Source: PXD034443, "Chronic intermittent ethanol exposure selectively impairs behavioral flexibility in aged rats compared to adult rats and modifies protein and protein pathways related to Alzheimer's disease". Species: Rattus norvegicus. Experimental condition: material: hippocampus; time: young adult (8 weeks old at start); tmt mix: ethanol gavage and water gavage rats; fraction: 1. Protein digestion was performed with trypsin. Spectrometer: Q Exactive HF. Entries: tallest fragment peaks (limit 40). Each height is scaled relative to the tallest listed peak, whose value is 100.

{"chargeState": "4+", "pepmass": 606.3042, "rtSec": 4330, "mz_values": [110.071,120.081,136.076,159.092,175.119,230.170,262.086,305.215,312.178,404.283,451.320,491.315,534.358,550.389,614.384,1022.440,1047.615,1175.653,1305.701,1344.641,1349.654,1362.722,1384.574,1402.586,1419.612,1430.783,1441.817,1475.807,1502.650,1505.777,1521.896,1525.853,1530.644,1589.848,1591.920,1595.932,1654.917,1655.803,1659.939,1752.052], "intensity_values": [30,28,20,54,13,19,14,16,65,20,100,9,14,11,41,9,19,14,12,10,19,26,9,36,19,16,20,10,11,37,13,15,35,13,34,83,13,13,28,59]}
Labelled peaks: {"y1": 451.320, "y2": 550.389, "b2": 262.086, "b8": 1022.440, "b11": 1402.586, "b12": 1530.644, "b11-H2O": 1384.574, "a12": 1502.650, "Imm-H": 110.071, "Imm-F": 120.081, "Imm-W": 159.092, "whole tag": 305.215}
Best hit: TC(cam)IHTFFDHQDQVWGVK(tmtpro) (85%)
Modified residues: carbamidomethylation on C2 and a TMTpro tag on K17 | Elemental formula: C104[13C]7H161N27[15N]2O30S | Calculated monoisotopic mass: 2421.1860 Da | Precursor mass error: +0.7 ppm | Matched intensity: 34% | Bonds covered: 6 of 16 | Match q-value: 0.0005 | Source protein: Superkiller complex protein 8 (Skic8, Q4V7A0) | Location: 265-281 | Taxon: Rattus norvegicus | Precursor neutral mass: 2421.188 Da | Residues the ladder does not order: T1-C2, I3-D8, H9-D11, V13-G15